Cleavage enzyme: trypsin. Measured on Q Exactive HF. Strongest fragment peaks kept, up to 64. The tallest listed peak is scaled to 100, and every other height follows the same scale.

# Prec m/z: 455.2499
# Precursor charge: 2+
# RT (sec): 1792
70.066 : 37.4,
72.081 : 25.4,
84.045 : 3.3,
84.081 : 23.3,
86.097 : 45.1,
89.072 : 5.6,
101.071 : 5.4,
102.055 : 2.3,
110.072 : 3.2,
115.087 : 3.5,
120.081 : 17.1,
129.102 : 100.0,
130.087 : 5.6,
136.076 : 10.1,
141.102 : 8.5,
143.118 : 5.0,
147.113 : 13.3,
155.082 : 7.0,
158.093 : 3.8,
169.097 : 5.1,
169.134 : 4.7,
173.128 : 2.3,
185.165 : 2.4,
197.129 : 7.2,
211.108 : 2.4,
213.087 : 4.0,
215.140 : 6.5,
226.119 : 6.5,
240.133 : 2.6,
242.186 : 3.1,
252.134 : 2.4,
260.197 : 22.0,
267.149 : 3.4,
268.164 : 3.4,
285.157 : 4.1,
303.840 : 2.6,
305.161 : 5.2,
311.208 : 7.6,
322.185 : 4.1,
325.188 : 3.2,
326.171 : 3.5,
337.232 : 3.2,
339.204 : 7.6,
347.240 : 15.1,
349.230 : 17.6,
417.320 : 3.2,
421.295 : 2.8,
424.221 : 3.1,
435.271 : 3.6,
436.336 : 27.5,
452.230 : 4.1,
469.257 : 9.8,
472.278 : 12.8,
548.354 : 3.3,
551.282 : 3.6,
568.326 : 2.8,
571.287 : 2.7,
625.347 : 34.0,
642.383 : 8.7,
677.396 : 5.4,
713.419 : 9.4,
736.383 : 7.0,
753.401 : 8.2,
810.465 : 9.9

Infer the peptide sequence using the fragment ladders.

The 2+ precursor ion, m/z 455.2499, has neutral mass 908.485 Da.

y series | from C-terminus | start H2O + H+ (19.018):
y2 322.185: +303.167 = tentatively F + R, order unknown
y3 469.257: +147.072 = F
y4 568.326: +99.069 = V
y5 625.347: +57.021 = G
y6 753.401: +128.054 = Q
Interval from the last y ion to the full peptide (MH+): 156.09 = V with the terminal +57.02

What the steps support is (+57.02)-VQGVF[303.167 Da]; they leave the rest open.

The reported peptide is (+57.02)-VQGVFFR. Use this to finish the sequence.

303.167: FR, 303.170 by calculation
Calculated mass 908.487 Da; observed 908.485 Da.

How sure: probable, 90%
Fragment matches: 72.081 -> imm V, 84.045 -> imm Q-17, 101.071 -> imm Q, 120.081 -> imm F, 129.102 -> a1, 158.093 -> y1-17, 267.149 -> b2-18, 285.157 -> b2, 305.161 -> y2-17, 322.185 -> y2, 424.221 -> b4-17, 452.230 -> y3-17, 469.257 -> y3, 568.326 -> y4, 571.287 -> b5-17, 625.347 -> y5, 736.383 -> y6-17, 753.401 -> y6